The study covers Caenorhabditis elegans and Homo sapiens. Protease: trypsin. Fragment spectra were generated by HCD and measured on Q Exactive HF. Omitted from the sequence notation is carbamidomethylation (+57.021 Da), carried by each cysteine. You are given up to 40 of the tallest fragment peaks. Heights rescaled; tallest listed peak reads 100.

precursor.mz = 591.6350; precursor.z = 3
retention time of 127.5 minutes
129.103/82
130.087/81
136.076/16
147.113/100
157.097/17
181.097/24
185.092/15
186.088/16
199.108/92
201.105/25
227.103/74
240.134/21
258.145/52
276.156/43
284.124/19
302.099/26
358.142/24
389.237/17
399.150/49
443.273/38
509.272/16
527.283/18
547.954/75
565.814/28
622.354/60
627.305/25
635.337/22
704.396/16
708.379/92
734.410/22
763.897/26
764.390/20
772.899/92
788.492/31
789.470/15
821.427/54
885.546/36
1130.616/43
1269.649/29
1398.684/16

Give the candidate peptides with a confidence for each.
MPEGDLGNTIREALEK
Certainty: firm, 99%

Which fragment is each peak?
129.103 is y1-H2O | 130.087 is y1-NH3 | 147.113 is y1 | 199.108 is int PE-CO | 201.105 is a2 | 227.103 is int PE | 258.145 is y2-H2O | 276.156 is y2 | 284.124 is int PEG | 302.099 is int EGD | 358.142 is b3 | 389.237 is y3 | 399.150 is int PEGD | 547.954 is y15+++ | 565.814 is y10++ | 622.354 is y11++ | 708.379 is y13++ | 763.897 is y14-H2O++ | 764.390 is y14-NH3++ | 772.899 is y14++ | 821.427 is y15++ | 1130.616 is y10